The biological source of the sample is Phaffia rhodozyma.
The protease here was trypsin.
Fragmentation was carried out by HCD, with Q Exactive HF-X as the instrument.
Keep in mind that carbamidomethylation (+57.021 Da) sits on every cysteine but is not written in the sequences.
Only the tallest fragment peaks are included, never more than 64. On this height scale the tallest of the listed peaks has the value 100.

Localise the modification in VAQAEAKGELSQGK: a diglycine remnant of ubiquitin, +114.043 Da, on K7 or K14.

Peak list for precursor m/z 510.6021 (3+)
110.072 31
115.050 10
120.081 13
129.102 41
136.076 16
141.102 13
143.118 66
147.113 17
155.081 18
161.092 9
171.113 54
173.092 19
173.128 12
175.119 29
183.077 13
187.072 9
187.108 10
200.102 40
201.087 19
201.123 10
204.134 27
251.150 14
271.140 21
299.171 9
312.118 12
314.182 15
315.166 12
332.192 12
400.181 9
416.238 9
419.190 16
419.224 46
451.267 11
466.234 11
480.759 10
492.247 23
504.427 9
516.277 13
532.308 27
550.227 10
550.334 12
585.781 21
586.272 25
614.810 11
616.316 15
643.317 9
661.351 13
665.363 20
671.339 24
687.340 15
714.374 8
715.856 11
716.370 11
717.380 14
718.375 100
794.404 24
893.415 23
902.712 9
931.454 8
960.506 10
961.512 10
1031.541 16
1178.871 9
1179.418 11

The modification resides on K7; written in full, VAQAEAK[GG]GELSQGK. Modification at K7 explains y2 at 204.134, y4 at 419.224 and y7 at 718.375; modification at K14 does not.

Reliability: 99%
Identified fragments:
* 129.102 = y1-H2O
* 143.118 = a2
* 147.113 = y1
* 171.113 = b2
* 173.092 = int(AE-CO)
* 173.128 = int(LS-CO)
* 183.077 = int(AE-H2O)
* 187.072 = int(GE)
* 187.108 = y2-NH3
* 200.102 = int(AQ)
* 201.087 = int(AE)
* 201.123 = int(LS)
* 204.134 = y2
* 271.140 = int(AQA)
* 299.171 = b3
* 314.182 = y3-H2O
* 315.166 = y3-NH3
* 332.192 = y3
* 400.181 = int(AQAE)
* 419.224 = y4
* 480.759 = y8²⁺
* 516.277 = y9²⁺
* 532.308 = y5
* 616.316 = y11²⁺
* 661.351 = y6
* 671.339 = y12-H2O²⁺
* 718.375 = y7
* 960.506 = y8
* 961.512 = y8 M+1
* 1031.541 = y9